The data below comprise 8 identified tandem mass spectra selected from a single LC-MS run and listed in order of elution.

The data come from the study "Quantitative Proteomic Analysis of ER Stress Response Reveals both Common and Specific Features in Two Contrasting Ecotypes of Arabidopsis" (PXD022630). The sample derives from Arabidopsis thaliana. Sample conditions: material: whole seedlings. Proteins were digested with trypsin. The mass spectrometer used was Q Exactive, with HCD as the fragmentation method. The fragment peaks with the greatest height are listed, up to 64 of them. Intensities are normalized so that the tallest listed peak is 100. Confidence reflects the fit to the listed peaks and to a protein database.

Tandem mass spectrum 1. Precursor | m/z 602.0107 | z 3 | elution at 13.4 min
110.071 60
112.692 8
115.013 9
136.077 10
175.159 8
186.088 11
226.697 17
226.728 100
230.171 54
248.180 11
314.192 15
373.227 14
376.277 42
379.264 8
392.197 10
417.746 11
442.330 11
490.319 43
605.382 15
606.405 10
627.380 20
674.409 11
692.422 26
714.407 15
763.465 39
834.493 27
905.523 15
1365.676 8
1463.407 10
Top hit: [+229.1629]-LVYSAAANASHNK[+229.1629] (confidence 90%)
Calculated mass: 1803.0045 Da; Error: +3.2 ppm; Bonds covered: 10 of 12; Species: Arabidopsis thaliana
Marked peaks: 110.07: imm. H | 136.08: imm. Y | 186.09: int AN | 230.17: intact tag | 314.19: y3(2+) | 376.28: y1 | 442.33: b2 | 490.32: y2 | 605.38: b3 | 627.38: y3 | 674.41: b4-18 | 692.42: b4 | 714.41: y4 | 763.47: b5 | 834.49: b6 | 905.52: b7

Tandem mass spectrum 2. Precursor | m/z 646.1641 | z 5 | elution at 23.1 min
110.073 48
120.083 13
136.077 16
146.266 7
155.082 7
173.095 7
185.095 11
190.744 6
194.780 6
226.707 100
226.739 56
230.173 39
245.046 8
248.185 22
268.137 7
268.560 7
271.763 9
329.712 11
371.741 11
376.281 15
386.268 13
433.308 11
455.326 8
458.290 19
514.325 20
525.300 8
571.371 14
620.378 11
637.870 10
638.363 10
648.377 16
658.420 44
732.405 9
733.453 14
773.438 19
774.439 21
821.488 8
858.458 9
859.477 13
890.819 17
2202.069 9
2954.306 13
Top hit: [+229.1629]-EVISDPSTPK[+229.1629]PNTEPFAHYPQGK[+229.1629] (confidence 90%)
Calculated mass: 3225.7279 Da; Error: +17.4 ppm; Bonds covered: 8 of 22; Species: Arabidopsis thaliana
Marked peaks: 110.07: imm. H | 120.08: imm. F | 136.08: imm. Y | 230.17: intact tag | 329.71: y4(2+) | 376.28: y1 | 433.31: y2 | 458.29: b2 | 571.37: b3 | 658.42: b4 | 773.44: b5 | 821.49: y5

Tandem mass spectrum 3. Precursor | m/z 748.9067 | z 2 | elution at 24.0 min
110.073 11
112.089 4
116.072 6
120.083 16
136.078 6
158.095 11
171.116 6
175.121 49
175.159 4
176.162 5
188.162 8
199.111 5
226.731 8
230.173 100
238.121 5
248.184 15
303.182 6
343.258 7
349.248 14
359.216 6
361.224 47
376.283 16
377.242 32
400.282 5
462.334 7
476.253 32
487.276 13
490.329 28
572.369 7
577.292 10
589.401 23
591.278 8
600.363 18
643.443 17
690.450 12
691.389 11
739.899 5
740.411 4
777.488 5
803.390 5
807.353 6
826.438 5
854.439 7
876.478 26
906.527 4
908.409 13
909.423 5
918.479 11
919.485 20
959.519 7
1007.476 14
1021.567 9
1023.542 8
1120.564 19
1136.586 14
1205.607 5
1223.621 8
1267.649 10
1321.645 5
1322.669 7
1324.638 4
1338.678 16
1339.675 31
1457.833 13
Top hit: [+229.1629]-FLVTSEDDSVR (confidence 99%)
Calculated mass: 1495.7721 Da; Error: +17.8 ppm; Bonds covered: 10 of 10
Marked peaks: 112.09: imm. R-17 | 120.08: imm. F | 158.10: y1-17 | 175.12: y1 | 230.17: intact tag | 349.25: a1 | 361.22: y3 | 377.24: b1 | 462.33: a2 | 476.25: y4 | 490.33: b2 | 589.40: b3 | 591.28: y5 | 690.45: b4 | 739.90: precursor-18(2+) | 740.41: precursor-18(2+)+i | 777.49: b5 | 807.35: y7 | 906.53: b6 | 908.41: y8 | 909.42: y8+i | 1007.48: y9 | 1021.57: b7 | 1120.56: y10 | 1136.59: b8 | 1205.61: b9-18 | 1223.62: b9 | 1322.67: b10

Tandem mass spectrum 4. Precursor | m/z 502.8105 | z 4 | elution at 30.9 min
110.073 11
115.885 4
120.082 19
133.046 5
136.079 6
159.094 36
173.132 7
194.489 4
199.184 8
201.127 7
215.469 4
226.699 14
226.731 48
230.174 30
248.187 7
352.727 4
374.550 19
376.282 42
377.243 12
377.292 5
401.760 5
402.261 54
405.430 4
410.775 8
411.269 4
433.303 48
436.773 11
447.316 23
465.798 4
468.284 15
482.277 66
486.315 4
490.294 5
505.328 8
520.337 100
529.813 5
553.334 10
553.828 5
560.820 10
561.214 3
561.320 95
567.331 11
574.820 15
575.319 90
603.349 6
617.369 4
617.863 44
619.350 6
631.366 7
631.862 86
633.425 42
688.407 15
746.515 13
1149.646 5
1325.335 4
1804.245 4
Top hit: [+229.1629]-TK[+229.1629]DC[+57.0215]WLIISGK[+229.1629] (confidence 99%)
Calculated mass: 2007.1796 Da; Error: +16.6 ppm; Bonds covered: 8 of 10; Species: Arabidopsis thaliana
Marked peaks: 133.05: imm. C(cam) | 159.09: imm. W | 173.13: int IS-28 | 201.13: int IS | 230.17: intact tag | 376.28: y1 | 402.26: b3(2+) | 433.30: y2 | 482.28: b4(2+) | 520.34: y3 | 575.32: b5(2+) | 631.86: b6(2+) | 633.43: y4 | 688.41: b7(2+) | 746.52: y5

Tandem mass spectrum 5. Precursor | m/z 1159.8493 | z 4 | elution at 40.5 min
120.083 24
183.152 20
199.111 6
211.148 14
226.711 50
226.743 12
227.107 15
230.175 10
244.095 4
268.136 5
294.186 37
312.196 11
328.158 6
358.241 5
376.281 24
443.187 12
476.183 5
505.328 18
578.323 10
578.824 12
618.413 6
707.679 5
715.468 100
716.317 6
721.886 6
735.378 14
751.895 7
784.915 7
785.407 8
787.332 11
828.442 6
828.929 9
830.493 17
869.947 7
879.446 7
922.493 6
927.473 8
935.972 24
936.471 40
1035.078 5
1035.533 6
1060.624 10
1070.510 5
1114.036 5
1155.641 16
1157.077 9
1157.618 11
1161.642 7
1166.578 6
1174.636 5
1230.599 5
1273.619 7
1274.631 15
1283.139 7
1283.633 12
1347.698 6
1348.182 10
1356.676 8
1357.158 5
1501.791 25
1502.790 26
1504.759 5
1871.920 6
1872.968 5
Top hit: [+229.1629]-IRPC[+57.0215]PSTNPGC[+57.0215]VSTNPTSSSFSFPLTIPETDTQDPIEK[+229.1629] (confidence 90%)
Calculated mass: 4635.2879 Da; Error: +17.3 ppm; Bonds covered: 12 of 37
Marked peaks: 120.08: imm. F | 183.15: int PL-28 | 199.11: int PT | 211.15: int PL | 227.11: int PE | 230.18: intact tag | 244.10: int QD | 294.19: int PLT-18 | 312.20: int PLT | 328.16: int PET | 358.24: y4(2+) | 376.28: y1 | 443.19: int PETD | 505.33: y2 | 578.32: b8(2+) | 578.82: y8-18(2+) | 618.41: y3 | 715.47: y4 | 735.38: b11(2+) | 784.92: b12(2+) | 785.41: b12(2+)+i | 828.44: b13(2+) | 830.49: y5 | 869.95: b14-18(2+) | 927.47: b15-17(2+) | 935.97: b15(2+) | 936.47: b15(2+)+i | 1155.64: b8 | 1157.08: b20-17(2+) | 1157.62: y8-17 | 1174.64: y8 | 1230.60: b21-17(2+) | 1273.62: b22-18(2+) | 1501.79: y11 | 1502.79: y11+i

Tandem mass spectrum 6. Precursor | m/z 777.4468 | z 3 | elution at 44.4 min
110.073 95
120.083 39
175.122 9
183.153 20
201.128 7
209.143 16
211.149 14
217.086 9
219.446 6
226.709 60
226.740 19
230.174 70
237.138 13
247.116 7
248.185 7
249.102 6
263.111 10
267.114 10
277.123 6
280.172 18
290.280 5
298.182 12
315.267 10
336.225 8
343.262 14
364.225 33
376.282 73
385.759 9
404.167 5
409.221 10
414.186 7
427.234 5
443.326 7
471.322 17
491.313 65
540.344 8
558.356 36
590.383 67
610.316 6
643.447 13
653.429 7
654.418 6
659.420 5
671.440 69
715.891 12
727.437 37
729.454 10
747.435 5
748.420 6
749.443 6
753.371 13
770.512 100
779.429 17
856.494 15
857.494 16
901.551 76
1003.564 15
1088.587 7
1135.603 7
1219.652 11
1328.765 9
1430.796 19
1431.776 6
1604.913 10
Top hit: [+229.1629]-LQSIVMPLSEFEHVDK[+229.1629] (confidence 99%)
Calculated mass: 2329.2757 Da; Error: +18.4 ppm; Bonds covered: 13 of 15
Marked peaks: 110.07: imm. H | 120.08: imm. F | 183.15: int PL-28 | 201.13: int SI | 209.14: int HV-28 | 211.15: int PL | 217.09: int SE | 230.17: intact tag | 237.14: int HV | 249.10: int EH-18 | 267.11: int EH | 277.12: int EF | 280.17: int PLS-18 | 298.18: int PLS | 315.27: a1 | 343.26: b1 | 364.23: y4(2+) | 376.28: y1 | 414.19: int FEH | 427.23: int PLSE | 443.33: a2 | 471.32: b2 | 491.31: y2 | 540.34: b3-18 | 558.36: b3 | 590.38: y3 | 610.32: y8(2+) | 643.45: a4 | 653.43: b4-18 | 654.42: b4-17 | 671.44: b4 | 727.44: y4 | 770.51: b5 | 856.49: y5 | 857.49: y5+i | 901.55: b6 | 1003.56: y6 | 1219.65: y8

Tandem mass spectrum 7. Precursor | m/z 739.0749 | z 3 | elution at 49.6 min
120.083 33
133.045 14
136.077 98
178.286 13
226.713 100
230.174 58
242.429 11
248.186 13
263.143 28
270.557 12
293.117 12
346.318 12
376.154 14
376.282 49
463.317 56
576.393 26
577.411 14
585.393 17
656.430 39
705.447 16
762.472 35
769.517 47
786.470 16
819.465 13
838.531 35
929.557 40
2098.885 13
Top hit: [+229.1629]-LLEALC[+57.0215]YETMGELSK[+229.1629] (confidence 99%)
Calculated mass: 2214.1682 Da; Error: +15.6 ppm; Bonds covered: 8 of 14
Marked peaks: 133.05: imm. C(cam) | 136.08: imm. Y | 230.17: intact tag | 293.12: int YE | 376.28: y1 | 463.32: y2 | 585.39: b3 | 656.43: b4 | 705.45: y4 | 762.47: y5 | 769.52: b5 | 929.56: b6

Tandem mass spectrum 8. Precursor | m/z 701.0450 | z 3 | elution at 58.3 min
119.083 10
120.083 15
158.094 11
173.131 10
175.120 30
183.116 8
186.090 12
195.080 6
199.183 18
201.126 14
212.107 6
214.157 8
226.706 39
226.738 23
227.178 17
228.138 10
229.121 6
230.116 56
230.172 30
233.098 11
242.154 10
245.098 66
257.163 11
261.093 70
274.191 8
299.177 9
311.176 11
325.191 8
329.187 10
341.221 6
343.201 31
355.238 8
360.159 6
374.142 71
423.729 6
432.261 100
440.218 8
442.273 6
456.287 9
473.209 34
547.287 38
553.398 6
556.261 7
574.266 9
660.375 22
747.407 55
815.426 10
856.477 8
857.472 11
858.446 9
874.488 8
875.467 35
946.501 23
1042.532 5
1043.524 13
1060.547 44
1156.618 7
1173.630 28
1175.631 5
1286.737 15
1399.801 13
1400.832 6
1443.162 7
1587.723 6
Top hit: [+42.0106]-AMEVTQLLINAQSIDGTVR (confidence 99%)
Calculated mass: 2100.0885 Da; Error: +11.7 ppm; Bonds covered: 16 of 18; Species: Arabidopsis thaliana
Marked peaks: 158.09: y1-17 | 173.13: int VT-28 | 175.12: y1 | 183.12: int VT-18 | 186.09: int NA | 199.18: int LL-28 | 201.13: int VT | 212.11: int TQ-18 | 214.16: int QL-28 | 227.18: int LL | 228.14: int IN | 229.12: int EV | 230.12: int TQ | 233.10: int ME-28 | 242.15: int QL | 245.10: b2 | 257.16: y2-17 | 261.09: int ME | 274.19: y2 | 299.18: int INA | 311.18: int VTQ-18 | 325.19: int TQL-18 | 329.19: int VTQ | 341.22: int LIN | 343.20: int TQL | 355.24: int QLL | 360.16: int MEV | 374.14: b3 | 432.26: y4 | 442.27: int VTQL | 456.29: int TQLL | 473.21: b4 | 547.29: y5 | 574.27: b5 | 660.38: y6 | 747.41: y7 | 858.45: y8-17 | 875.47: y8 | 946.50: y9 | 1042.53: y10-18 | 1043.52: y10-17 | 1060.55: y10 | 1156.62: y11-17 | 1173.63: y11 | 1286.74: y12 | 1399.80: y13